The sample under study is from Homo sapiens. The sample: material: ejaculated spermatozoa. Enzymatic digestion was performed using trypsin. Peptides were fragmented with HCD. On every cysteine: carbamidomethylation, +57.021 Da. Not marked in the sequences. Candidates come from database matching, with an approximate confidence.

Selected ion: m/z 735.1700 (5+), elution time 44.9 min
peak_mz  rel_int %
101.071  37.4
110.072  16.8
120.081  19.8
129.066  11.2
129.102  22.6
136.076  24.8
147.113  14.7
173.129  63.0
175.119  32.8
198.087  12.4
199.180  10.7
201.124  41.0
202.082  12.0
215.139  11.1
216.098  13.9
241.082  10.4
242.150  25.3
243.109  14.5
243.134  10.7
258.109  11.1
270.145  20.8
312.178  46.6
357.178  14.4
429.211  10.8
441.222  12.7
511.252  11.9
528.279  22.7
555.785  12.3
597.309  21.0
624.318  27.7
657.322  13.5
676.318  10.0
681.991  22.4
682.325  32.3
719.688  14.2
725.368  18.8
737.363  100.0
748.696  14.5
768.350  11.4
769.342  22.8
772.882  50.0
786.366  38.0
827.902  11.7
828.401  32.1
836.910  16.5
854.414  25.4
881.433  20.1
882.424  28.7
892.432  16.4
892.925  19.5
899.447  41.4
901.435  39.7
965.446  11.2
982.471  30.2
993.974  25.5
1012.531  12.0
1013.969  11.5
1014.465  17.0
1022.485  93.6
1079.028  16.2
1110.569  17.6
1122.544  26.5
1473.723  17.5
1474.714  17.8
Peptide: LSNNVEELLQSSLSLGGQEQAPEHKQEQGVEHR via the M+1 peak
P(correct): 90%
Modifications: none; Chemical formula: C153H248N48O57; Monoisotopic mass: 3669.7983 Da; Protein: Acrosin-binding protein (ACRBP, Q8NEB7); Taxon: Homo sapiens; Measured neutral mass: 3670.814 Da (M+1 peak)
Peak labels: y_1 175.12; y_2 312.18; y_3 441.22; y_5 597.31; y_6 725.37; y_7 854.41; y_8 982.47; y_9 1110.57; y_9++ 555.79; y_10++ 624.32; y_12 1473.72; y_12++ 737.36; y_13++ 772.88; y_14++ 836.91; y_15++ 901.44; y_17++ 993.97; y_18++ 1022.49; y_18+++ 681.99; y_19++ 1079.03; y_19+++ 719.69; y_20++ 1122.54; y_20+++ 748.70; b_2 201.12; b_4 429.21; b_5 528.28; b_6 657.32; b_7 786.37; b_8 899.45; b_9 1012.53; y_14-H2O++ 827.90; y_14-NH3++ 828.40; y_15-H2O++ 892.43; y_15-NH3++ 892.93; y_18-NH3++ 1013.97; b_5-NH3 511.25; b_7-H2O 768.35; b_7-NH3 769.34; b_8-H2O 881.43; b_8-NH3 882.42; a_2 173.13; internal QS-H2O 198.09; internal SN 202.08; internal EL-CO 215.14; internal QS 216.10; internal LQ 242.15; internal GGQ 243.11; internal EL 243.13; internal QE 258.11; Q immonium 101.07; H immonium 110.07; y_18+++ 13C 682.33; y_18-NH3++ 13C 1014.47; y_12 13C 1474.71